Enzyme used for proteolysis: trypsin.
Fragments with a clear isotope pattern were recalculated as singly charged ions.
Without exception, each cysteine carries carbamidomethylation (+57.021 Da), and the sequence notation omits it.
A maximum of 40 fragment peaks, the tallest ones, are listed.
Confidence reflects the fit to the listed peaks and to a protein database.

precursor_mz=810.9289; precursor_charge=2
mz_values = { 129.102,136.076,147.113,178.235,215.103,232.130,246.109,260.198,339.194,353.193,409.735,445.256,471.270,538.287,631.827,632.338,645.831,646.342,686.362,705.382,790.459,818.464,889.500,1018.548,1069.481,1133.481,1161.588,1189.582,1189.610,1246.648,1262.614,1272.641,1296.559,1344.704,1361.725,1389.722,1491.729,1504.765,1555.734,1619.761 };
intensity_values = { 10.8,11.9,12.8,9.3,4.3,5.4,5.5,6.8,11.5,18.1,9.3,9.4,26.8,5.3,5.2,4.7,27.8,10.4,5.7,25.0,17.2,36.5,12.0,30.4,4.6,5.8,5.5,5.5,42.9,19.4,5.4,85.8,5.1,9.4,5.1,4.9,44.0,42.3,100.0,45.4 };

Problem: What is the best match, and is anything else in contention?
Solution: RSINPHLAEGNTVNV
Est. probability: 0.99

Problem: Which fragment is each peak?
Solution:
b12-H2O: 1272.641
b11: 1189.610
b7: 818.464
b9: 1018.548
b12^2+: 645.831
b4: 471.270
b6: 705.382
b8: 889.500
b8^2+: 445.256
b7^2+: 409.735
b13-H2O^2+: 686.362
y2: 232.130
b10^2+: 538.287
a13: 1361.725
b13: 1389.722
y2-NH3: 215.103

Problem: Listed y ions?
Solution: y2.

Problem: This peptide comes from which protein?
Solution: Late endosomal/lysosomal adaptor and MAPK and MTOR activator 4 (LOC113498659, A0A7E5W1S7, Trichoplusia ni), residues 83 to 97.